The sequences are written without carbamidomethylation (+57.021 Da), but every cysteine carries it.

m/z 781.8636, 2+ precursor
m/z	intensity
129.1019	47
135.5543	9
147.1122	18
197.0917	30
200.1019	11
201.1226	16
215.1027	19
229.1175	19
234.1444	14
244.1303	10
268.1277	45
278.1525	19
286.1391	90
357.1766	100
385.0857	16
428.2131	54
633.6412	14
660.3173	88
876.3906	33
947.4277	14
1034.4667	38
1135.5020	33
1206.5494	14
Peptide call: [Acetyl]-ATAAATSASEPEAESK
Probability correct: 99%
Formula: C63H103N17O29
Cleavages seen: 10 of 15
Precursor neutral mass: 1561.713 Da
Stretches of unproven order: A1-T2, S9-E10, P11-E14
What each peak is: 147.11 y1, 234.14 y2, 660.32 y6, 876.39 y8, 947.43 y9, 1034.47 y10, 1135.50 y11, 1206.55 y12, 215.10 b2, 286.14 b3, 357.18 b4, 428.21 b5, 129.10 y1-H2O, 197.09 b2-H2O, 268.13 b3-H2O, 244.13 internal-TAA

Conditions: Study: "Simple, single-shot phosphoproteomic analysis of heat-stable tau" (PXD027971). Species in the dataset: Macaca mulatta and Rattus norvegicus. The protease used was trypsin. MS used: Q Exactive.